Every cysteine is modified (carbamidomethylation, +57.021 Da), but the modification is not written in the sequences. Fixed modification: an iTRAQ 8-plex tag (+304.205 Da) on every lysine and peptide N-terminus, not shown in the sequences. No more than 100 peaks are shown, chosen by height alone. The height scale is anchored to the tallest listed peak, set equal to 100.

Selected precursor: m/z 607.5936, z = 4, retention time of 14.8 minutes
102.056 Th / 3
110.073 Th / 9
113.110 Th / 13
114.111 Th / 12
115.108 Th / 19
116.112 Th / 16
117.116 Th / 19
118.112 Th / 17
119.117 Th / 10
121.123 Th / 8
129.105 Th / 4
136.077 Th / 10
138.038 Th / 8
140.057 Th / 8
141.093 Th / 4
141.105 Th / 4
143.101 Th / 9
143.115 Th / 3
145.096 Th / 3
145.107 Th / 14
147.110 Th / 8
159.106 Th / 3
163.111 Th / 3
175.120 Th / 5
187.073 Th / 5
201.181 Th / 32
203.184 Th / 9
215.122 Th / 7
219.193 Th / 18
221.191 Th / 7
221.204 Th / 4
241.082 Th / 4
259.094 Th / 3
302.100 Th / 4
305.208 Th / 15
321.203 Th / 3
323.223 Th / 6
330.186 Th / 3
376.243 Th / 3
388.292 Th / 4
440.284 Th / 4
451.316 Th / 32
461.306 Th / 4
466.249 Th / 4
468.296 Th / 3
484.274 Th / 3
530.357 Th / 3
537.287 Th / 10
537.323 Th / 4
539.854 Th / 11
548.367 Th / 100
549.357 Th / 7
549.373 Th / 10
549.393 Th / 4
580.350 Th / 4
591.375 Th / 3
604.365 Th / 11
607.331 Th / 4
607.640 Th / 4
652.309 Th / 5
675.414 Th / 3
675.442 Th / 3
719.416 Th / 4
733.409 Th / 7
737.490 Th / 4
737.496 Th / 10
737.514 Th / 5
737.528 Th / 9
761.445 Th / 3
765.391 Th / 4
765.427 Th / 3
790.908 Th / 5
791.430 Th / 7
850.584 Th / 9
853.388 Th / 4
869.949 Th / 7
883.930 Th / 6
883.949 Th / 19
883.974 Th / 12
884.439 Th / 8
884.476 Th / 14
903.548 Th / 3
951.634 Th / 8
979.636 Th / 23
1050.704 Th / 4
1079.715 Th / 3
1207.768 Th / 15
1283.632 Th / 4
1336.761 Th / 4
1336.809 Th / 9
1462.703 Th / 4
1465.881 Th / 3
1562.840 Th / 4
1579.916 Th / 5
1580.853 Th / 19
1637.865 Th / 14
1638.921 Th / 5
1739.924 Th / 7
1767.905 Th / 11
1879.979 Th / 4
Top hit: KIEVEEEDGELPK (almost certain, 99%)
PTMs: only the fixed ones; Precursor error: -9.0 ppm; Intensity explained: 49%; Bond coverage: 12 of 12; Observed mass: 2426.345 Da
Interpreted peaks: 113.11 (reporter), 114.11 (reporter), 115.11 (reporter), 116.11 (reporter), 117.12 (reporter), 118.11 (reporter), 119.12 (reporter), 451.32 (y1), 530.36 (y2-H2O), 537.29 (y7-H2O^2), 539.85 (b4^2), 548.37 (y2), 549.37 (y2 isotope), 604.37 (b5^2), 733.41 (b7^2), 737.51 (b1), 850.58 (b2), 883.97 (b10^2), 884.48 (b10^2 isotope), 951.63 (a3), 979.64 (b3), 1207.77 (b5), 1336.81 (b6), 1562.84 (b8-H2O), 1580.85 (b8), 1637.87 (b9), 1879.98 (b11)

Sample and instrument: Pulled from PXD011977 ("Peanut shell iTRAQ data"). The sample was sourced from Arachis hypogaea. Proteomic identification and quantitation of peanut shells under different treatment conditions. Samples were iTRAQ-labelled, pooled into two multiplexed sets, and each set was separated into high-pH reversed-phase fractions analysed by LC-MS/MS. The protease here was trypsin. Instrument used: TripleTOF 5600.